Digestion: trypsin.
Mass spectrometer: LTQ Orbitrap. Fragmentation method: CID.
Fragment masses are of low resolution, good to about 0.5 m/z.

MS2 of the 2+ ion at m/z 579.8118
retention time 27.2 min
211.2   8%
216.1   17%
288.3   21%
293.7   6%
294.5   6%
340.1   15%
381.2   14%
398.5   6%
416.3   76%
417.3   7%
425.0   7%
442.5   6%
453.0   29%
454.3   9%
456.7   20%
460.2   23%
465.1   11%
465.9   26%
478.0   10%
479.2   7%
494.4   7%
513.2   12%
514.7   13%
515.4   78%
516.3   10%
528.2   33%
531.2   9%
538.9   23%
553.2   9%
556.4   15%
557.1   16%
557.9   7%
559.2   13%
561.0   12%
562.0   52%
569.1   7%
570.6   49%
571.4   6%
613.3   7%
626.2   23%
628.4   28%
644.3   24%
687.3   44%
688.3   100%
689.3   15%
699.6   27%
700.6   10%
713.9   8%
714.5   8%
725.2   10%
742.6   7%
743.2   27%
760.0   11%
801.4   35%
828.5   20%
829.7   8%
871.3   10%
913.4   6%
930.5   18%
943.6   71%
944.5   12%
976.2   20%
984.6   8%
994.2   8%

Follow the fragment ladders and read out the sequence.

In neutral form, the 2+ precursor at m/z 579.8118 has a mass of 1157.609 Da.

y ions in order from the C-terminus, measured from water plus a proton (19.018):
y2 288.3: +269.3 = a gap that fits L/I + R (order open)
y3 416.3: +128.0 = K/Q
y4 515.4: +99.1 = V
y5 628.4: +113.0 = L/I
y6 699.6: +71.2 = A
y7 828.5: +128.9 = E
y8 943.6: +115.1 = D
Mass difference, last y ion to MH+: 215.0 = a gap that fits K/Q + S, or N + T (order open)

b ions read from the N-terminal end; the starting point is a proton (1.007):
b2 216.1: +215.1 = a gap that fits K/Q + S, or N + T (order open)
b4 460.2: +244.1 = a gap that fits D + E, or F + P, or L/I + M, or M(+15.99) + P (order open)
b5 531.2: +71.0 = A
b6 644.3: +113.1 = L/I
b7 743.2: +98.9 = V
b8 871.3: +128.1 = K/Q
b9 984.6: +113.3 = L/I
From the last b ion to the whole peptide (MH+ - H2O): 156.0 = R

Partial sequence: {215.1}DEALV(K/Q)LR. Any L could be I.

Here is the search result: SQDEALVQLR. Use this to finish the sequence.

215.1 Da is SQ, whose residues add up to 215.091.
The whole peptide comes to 1157.604 Da, against 1157.609 measured.

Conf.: very high
Annotation: {"b2": 216.1, "y2": 288.3, "y3": 416.3, "y3+i": 417.3, "b4": 460.2, "b5-H2O": 513.2, "y4": 515.4, "y4+i": 516.3, "b5": 531.2, "p-H2O^2": 570.6, "y5": 628.4, "b6": 644.3, "y6": 699.6, "y6+i": 700.6, "b7": 743.2, "y7": 828.5, "y7+i": 829.7, "b8": 871.3, "y8": 943.6, "y8+i": 944.5, "b9": 984.6}